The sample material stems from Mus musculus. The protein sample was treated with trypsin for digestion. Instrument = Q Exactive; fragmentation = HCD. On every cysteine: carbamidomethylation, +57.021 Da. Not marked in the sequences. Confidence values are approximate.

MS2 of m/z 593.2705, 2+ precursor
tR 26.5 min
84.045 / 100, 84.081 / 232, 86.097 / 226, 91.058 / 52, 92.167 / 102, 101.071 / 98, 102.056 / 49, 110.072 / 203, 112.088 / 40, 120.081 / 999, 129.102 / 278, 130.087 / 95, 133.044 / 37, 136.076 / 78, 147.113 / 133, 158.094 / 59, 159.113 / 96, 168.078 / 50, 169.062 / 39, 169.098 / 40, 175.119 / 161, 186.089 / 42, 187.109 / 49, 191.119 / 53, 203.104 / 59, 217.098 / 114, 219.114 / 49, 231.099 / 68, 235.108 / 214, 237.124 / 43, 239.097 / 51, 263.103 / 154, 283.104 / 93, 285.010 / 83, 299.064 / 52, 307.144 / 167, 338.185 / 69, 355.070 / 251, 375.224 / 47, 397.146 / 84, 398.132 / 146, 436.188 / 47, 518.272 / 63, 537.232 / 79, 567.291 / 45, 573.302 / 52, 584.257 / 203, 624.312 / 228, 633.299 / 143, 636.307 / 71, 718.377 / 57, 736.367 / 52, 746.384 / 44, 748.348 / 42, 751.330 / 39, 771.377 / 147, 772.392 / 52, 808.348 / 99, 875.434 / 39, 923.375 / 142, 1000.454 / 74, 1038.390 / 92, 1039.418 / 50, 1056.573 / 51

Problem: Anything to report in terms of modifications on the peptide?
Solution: No modification to report.

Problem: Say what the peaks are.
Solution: y1 at 175.119; y2 at 338.185; y4 at 567.291; y5 at 624.312; y6 at 771.377; y8 at 1000.454; b2 at 186.089; b2-H2O at 168.078; b2-NH3 at 169.062; b3-NH3 at 283.104; b4-H2O at 397.146; b4-NH3 at 398.132; a1 at 101.071; a2 at 158.094; prec-H2O²⁺ at 584.257; imm. Q-NH3 at 84.045; imm. R-NH3 at 112.088; imm. F at 120.081; imm. Y at 136.076

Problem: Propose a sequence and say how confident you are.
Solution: QGNDFGTQYR
Confidence: firm, 99%
Not ruled out: -
Apparently also in the isolation window: FDDGDVTECK, charge 2, m/z 593.24; its peaks: y1 at 147.113; b2 at 263.103; y2 at 307.144; y3 at 436.188; y4 at 537.232; y5 at 636.307; y6 at 751.330; y7 at 808.348; y8 at 923.375